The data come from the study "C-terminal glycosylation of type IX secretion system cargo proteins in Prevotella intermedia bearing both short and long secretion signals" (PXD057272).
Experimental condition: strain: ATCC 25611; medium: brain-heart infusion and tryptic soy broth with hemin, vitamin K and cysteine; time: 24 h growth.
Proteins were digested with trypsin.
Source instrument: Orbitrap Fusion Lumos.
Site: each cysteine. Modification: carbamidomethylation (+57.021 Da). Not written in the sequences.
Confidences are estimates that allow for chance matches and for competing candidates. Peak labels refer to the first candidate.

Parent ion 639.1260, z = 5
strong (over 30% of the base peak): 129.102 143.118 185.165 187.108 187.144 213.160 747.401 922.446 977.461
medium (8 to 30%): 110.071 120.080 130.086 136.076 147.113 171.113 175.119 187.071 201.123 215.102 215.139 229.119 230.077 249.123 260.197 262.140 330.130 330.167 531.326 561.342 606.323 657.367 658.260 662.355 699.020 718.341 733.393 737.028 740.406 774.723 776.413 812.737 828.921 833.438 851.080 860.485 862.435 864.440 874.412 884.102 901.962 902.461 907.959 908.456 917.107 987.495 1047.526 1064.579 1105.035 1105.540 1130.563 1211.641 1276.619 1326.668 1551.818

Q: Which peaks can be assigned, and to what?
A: {"a2": 185.165, "b2": 213.160, "y6": 747.401, "y23^3": 922.446, "y21^3": 851.080, "y18^3": 737.028, "y18^2 isotope": 1105.540, "y1": 175.119, "y7": 860.485, "y13^2": 776.413, "y15^2 isotope": 902.461, "y4": 531.326, "immonium Y": 136.076, "immonium F": 120.080, "y14^2": 833.438, "y20^3": 812.737, "int(TID)": 330.167, "y18^2": 1105.035, "y9": 1064.579, "y11": 1326.668, "immonium H": 110.071, "y17^2": 1047.526, "y22^3": 884.102, "y10": 1211.641, "y15^2": 901.962, "y10^2": 606.323, "int(DVD)": 330.130, "y19^3": 774.723, "y13": 1551.818}

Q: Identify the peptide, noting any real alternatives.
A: VLTIDVDNLDYQHNPKDFGFITDKIDR
P(correct): 99%